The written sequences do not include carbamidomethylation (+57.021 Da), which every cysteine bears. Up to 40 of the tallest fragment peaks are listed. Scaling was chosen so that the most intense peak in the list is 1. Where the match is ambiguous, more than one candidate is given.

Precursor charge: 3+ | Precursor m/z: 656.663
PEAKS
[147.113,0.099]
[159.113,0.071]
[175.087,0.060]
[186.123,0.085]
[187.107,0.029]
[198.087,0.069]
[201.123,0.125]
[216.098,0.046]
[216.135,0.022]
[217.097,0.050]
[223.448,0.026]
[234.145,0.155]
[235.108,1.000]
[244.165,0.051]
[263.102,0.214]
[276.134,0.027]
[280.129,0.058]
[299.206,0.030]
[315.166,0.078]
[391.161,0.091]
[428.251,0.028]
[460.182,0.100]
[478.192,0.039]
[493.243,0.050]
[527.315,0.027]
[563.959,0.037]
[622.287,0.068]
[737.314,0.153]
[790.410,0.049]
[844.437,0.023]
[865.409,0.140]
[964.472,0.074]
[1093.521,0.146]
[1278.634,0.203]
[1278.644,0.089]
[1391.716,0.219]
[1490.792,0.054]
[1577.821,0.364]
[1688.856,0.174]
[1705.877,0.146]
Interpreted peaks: 235.11 (a2), 1577.82 (y14), 1391.72 (y12), 263.10 (b2), 1278.63 (y11), 1688.86 (y15-17), 234.15 (y2), 737.31 (y6), 1093.52 (y9), 1705.88 (y15), 865.41 (y7), 460.18 (b4-18), 147.11 (y1), 391.16 (b3), 186.12 (internal-GK), 315.17 (internal-QSV), 964.47 (y8), 159.11 (internal-SV-28), 198.09 (internal-QS-18), 622.29 (y5), 1490.79 (y13), 493.24 (y4), 216.10 (internal-QS), 478.19 (b4), 299.21 (internal-IGK), 187.11 (internal-SV), 428.25 (internal-QSVI), 276.13 (internal-FQ), 844.44 (y15-18(2+)), 216.14 (y2-18)
Suggested sequence: DFQSVIGKEVKDEMQSK
Estimated confidence: near certain, 99%
Could also be: none
PTMs: none
Formula: C84H138N22O30S
Calculated monoisotopic mass: 1966.9670 Da
Share of listed intensity explained: 87%
Cleavages seen: 13 of 16
Taxon: Nitrososphaera viennensis
Neutral mass: 1966.967 Da

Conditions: Source organism: Nitrososphaera viennensis EN76. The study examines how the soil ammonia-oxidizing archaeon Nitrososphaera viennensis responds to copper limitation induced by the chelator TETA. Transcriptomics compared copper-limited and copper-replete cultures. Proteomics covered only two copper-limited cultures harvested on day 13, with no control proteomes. Digest: trypsin. The mass spectrometer used for acquisition was Q Exactive Plus. The software merged each recognised isotope cluster into one peak at charge 1.